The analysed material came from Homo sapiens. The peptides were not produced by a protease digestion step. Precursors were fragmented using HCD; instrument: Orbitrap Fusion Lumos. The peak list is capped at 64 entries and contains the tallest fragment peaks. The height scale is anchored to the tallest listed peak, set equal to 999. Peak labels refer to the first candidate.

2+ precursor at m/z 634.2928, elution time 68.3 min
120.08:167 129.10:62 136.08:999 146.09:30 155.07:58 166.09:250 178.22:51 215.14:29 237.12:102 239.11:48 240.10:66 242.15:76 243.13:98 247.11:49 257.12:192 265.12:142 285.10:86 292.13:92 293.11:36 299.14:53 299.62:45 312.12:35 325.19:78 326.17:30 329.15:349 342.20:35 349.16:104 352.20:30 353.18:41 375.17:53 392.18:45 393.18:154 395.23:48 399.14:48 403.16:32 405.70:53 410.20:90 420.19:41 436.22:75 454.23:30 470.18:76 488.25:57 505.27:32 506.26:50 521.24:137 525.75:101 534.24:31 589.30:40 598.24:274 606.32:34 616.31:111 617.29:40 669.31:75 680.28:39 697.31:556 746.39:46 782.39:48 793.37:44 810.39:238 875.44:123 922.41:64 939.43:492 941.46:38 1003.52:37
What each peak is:
166.09	y1
329.15	y2
285.10	b2
399.14	b3
470.18	b4
598.24	b5
299.62	b5(2+)
697.31	b6
349.16	b6(2+)
810.39	b7
405.70	b7(2+)
939.43	b8
534.24	b5-CH4SO
680.28	b6-NH3
746.39	b7-CH4SO
793.37	b7-NH3
875.44	b8-CH4SO
922.41	b8-NH3
669.31	a6
782.39	a7
215.14	internal LE-CO
243.13	internal LE
265.12	internal EY-CO
293.11	internal EY
342.20	internal VLE
120.08	F immonium
136.08	Y immonium
Candidate sequences: {"M[+15.9949]HNAQVLEYF": "99%"}
Chemical formula: C57H82N14O17S
Calculated monoisotopic mass: 1266.5703 Da
Protein: Flavin-containing monooxygenase 5 (FMO5, P49326)
Taxon: Homo sapiens
Neutral mass: 1266.571 Da